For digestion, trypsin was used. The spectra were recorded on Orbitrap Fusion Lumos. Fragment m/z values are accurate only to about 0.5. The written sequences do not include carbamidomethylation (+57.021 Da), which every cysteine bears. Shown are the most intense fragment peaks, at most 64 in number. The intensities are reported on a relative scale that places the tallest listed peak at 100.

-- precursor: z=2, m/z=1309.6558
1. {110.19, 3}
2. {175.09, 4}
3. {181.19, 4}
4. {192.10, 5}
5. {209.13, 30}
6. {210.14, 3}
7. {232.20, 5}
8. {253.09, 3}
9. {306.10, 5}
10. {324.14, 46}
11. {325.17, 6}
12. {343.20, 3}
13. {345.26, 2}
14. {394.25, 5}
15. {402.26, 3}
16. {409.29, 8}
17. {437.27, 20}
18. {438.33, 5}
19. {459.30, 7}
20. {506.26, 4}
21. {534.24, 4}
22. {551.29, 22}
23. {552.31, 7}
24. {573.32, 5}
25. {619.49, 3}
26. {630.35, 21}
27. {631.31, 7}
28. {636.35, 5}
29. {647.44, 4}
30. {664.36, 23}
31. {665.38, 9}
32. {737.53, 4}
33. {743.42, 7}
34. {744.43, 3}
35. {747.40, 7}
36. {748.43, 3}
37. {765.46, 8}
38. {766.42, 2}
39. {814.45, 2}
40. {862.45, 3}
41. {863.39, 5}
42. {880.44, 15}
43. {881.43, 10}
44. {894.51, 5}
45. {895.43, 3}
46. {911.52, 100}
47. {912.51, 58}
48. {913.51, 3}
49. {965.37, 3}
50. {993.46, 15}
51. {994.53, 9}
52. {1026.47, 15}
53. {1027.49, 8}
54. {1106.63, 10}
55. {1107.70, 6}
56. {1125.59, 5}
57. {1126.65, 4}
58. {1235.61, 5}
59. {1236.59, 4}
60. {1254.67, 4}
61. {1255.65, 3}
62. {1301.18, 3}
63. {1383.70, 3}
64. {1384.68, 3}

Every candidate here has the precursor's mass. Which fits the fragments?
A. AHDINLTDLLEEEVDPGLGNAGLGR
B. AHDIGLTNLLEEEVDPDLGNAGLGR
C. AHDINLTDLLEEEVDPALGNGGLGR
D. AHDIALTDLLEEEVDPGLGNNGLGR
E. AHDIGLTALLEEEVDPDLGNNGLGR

Answer: C (AHDINLTDLLEEEVDPALGNGGLGR). b and y ions matched: 21 for A, 7 for B, 25 for C, 10 for D and 9 for E.

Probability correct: 0.99
Ions assigned:
imm. H	110.19
y(1)	175.09
a(2)	181.19
b(2)-NH3	192.10
b(2)	209.13
y(2)	232.20
b(3)-H2O	306.10
b(3)	324.14
y(3)	345.26
y(4)	402.26
a(4)	409.29
b(4)	437.27
b(4) isotope	438.33
y(5)	459.30
b(5)-NH3	534.24
b(5)	551.29
b(5) isotope	552.31
y(6)	573.32
y(7)	630.35
y(7) isotope	631.31
a(6)	636.35
b(6)-NH3	647.44
b(6)	664.36
b(6) isotope	665.38
a(7)	737.53
y(8)	743.42
y(8) isotope	744.43
b(7)-H2O	747.40
b(7)	765.46
b(7) isotope	766.42
y(9)	814.45
b(8)-H2O	862.45
b(8)-NH3	863.39
b(8)	880.44
b(8) isotope	881.43
y(10)-NH3	894.51
y(10)-NH3 isotope	895.43
y(10)	911.52
y(10) isotope	912.51
b(9)	993.46
b(9) isotope	994.53
y(11)	1026.47
y(11) isotope	1027.49
b(10)	1106.63
y(12)	1125.59
y(12) isotope	1126.65
b(11)	1235.61
y(13)	1254.67
y(13) isotope	1255.65
y(14)	1383.70
y(14) isotope	1384.68